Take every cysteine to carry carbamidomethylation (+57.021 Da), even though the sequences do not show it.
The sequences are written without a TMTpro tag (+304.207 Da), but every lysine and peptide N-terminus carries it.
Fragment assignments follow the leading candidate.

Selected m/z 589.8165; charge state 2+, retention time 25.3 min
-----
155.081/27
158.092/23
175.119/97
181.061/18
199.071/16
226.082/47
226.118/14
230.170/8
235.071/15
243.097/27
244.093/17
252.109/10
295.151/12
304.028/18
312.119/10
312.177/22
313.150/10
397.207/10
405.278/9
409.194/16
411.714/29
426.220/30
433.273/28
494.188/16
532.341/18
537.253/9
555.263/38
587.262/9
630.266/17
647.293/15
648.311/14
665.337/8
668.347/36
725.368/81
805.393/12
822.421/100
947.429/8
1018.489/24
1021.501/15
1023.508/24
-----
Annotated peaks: 175.119 is y(1), 647.293 is y(5), 433.273 is b(1), 532.341 is b(2), 158.092 is y(1)-NH3, 630.266 is y(5)-NH3, 405.278 is a(1), 313.150 is int. PQS
Peptide call: QVPQSCR
Reliability: fairly high, 90%
Modifications: only the fixed ones
Molecular formula: C42[13C]7H84N14[15N]2O15S
Calculated mass: 1177.6198 Da
Precursor error: -1.2 ppm
Intensity explained: 23%
Backbone bonds with an ion: 3 of 6
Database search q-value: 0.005
Neutral mass: 1177.618 Da
Order taken from the database: P3-C6

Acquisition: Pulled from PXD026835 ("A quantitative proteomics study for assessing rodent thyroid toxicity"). Sample: Rattus norvegicus. Experimental condition: strain: Wistar (RjHan:WI), male; material: liver; fraction: 2. Protein cleavage by trypsin. The spectra come from Q Exactive HF, and fragmentation was by HCD.